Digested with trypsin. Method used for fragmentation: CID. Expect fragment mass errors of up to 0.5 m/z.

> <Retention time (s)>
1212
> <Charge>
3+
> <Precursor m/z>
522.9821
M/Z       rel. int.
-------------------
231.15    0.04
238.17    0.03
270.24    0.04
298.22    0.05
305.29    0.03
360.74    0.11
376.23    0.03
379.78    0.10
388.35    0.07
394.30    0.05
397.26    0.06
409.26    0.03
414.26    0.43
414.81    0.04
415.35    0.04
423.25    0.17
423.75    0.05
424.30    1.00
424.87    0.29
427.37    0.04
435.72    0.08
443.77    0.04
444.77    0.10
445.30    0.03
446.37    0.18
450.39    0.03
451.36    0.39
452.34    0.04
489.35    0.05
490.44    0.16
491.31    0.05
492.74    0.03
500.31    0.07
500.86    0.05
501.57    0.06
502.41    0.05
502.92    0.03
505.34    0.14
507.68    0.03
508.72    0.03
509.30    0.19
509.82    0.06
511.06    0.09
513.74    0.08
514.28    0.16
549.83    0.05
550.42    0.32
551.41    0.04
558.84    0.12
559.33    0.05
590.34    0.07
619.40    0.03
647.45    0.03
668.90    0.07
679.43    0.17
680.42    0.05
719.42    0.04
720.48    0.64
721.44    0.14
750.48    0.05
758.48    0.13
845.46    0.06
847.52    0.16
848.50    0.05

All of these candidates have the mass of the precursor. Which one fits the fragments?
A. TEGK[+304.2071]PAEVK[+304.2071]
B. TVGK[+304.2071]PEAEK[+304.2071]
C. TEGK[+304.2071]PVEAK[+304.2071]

Option A. Matched b and y ions per candidate: 15 for A, 3 for B and 11 for C.

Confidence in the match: secure, 99%
Ion assignments:
| m/z | ion |
|---|---|
| 231.15 | b2 |
| 360.74 | b4^2+ |
| 409.26 | b5^2+ |
| 424.30 | y5^2+ |
| 435.72 | b6-H2O^2+ |
| 444.77 | b6^2+ |
| 446.37 | y7^3+ |
| 451.36 | y1 |
| 452.34 | y1 isotope |
| 509.30 | b7^2+ |
| 550.42 | y2 |
| 551.41 | y2 isotope |
| 558.84 | b8^2+ |
| 668.90 | y7^2+ |
| 679.43 | y3 |
| 680.42 | y3 isotope |
| 720.48 | b4 |
| 721.44 | b4 isotope |
| 750.48 | y4 |
| 847.52 | y5 |
| 848.50 | y5 isotope |